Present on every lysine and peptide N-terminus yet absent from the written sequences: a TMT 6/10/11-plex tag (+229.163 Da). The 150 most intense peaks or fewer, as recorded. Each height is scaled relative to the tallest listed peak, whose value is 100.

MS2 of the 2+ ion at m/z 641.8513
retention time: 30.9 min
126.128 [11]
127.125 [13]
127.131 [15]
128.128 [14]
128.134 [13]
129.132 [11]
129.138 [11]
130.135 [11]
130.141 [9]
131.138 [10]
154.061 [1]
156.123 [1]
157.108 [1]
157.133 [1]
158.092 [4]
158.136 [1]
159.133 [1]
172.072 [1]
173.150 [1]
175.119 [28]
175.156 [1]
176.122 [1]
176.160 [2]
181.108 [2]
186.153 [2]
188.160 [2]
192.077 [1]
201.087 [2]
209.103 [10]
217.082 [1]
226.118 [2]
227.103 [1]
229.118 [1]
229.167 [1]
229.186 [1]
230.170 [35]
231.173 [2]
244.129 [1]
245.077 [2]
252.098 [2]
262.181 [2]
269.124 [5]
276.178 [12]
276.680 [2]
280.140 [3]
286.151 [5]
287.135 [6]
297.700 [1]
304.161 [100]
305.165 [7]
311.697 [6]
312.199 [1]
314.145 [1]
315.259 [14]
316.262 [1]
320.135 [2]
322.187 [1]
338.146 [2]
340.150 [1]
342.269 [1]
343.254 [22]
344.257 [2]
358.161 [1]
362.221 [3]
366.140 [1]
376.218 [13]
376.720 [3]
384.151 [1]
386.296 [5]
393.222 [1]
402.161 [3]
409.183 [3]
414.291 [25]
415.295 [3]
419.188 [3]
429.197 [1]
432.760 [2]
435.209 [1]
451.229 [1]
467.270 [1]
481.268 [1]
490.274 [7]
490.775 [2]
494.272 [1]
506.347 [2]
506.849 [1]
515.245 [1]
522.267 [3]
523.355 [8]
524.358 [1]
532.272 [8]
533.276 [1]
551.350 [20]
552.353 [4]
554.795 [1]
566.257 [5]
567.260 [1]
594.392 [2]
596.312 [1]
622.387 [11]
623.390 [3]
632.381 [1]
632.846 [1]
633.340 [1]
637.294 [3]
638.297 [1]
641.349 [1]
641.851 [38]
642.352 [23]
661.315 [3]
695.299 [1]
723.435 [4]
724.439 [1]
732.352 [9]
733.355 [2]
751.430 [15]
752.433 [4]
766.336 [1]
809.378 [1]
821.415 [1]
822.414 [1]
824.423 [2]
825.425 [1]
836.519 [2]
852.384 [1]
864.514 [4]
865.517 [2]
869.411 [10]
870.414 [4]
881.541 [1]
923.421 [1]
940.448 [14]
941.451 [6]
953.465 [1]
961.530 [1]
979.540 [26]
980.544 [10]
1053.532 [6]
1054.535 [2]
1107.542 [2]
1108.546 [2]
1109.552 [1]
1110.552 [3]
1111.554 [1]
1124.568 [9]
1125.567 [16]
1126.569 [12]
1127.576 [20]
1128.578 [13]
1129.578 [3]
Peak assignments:
175.12 y1
304.16 y2
419.19 y3
532.27 y4
661.32 y5
732.35 y6
869.41 y7
435.21 y7++
940.45 y8
343.25 b1
414.29 b2
551.35 b3
622.39 b4
311.70 b4++
751.43 b5
376.22 b5++
864.51 b6
432.76 b6++
979.54 b7
490.27 b7++
554.80 b8++
157.11 y1-H2O
158.09 y1-NH3
286.15 y2-H2O
287.14 y2-NH3
402.16 y3-NH3
515.25 y4-NH3
852.38 y7-NH3
923.42 y8-NH3
961.53 b7-H2O
481.27 b7-H2O++
315.26 a1
386.30 a2
523.36 a3
594.39 a4
723.44 a5
836.52 a6
632.85 prec-H2O++
641.85 prec++
181.11 internal AH-CO
201.09 internal AE
209.10 internal AH
217.08 internal DE-CO
229.12 internal LD
245.08 internal DE
280.14 internal AHA
320.14 internal HAE-H2O
338.15 internal HAE
340.15 internal ELD-H2O
358.16 internal ELD
409.18 internal AHAE
429.20 internal AELD
451.23 internal HAEL
230.17 cleaved tag
126.13 reporter
127.13 reporter
127.13 reporter
128.13 reporter
128.13 reporter
129.13 reporter
129.14 reporter
130.14 reporter
130.14 reporter
131.14 reporter
176.12 y1 M+1
231.17 cleaved tag M+1
305.17 y2 M+1
312.20 b4++ M+1
316.26 a1 M+1
344.26 b1 M+1
376.72 b5++ M+1
415.30 b2 M+1
490.78 b7++ M+1
524.36 a3 M+1
533.28 y4 M+1
552.35 b3 M+1
623.39 b4 M+1
642.35 prec++ M+1
724.44 a5 M+1
733.36 y6 M+1
752.43 b5 M+1
865.52 b6 M+1
870.41 y7 M+1
941.45 y8 M+1
980.54 b7 M+1
Candidates:
  LAHAELDER, 0.99
Chemical formula: C52[13C]4H92N15[15N]O18
Precursor mass error: +0.0 ppm
Cleavages seen: 8 of 8
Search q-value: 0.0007

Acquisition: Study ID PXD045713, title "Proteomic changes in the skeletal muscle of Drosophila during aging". Source species: Drosophila melanogaster. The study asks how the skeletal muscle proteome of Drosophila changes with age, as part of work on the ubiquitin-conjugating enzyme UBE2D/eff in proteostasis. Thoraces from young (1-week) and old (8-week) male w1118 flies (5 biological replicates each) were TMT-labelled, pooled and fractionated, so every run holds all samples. Recorded for this sample: run type: fraction series; strain: w1118; material: thorax (skeletal muscle), male; mixed conditions: age 1 week and 8 weeks; fraction: 7. Enzyme: trypsin. Mass spectrometer Orbitrap Fusion, fragmentation HCD.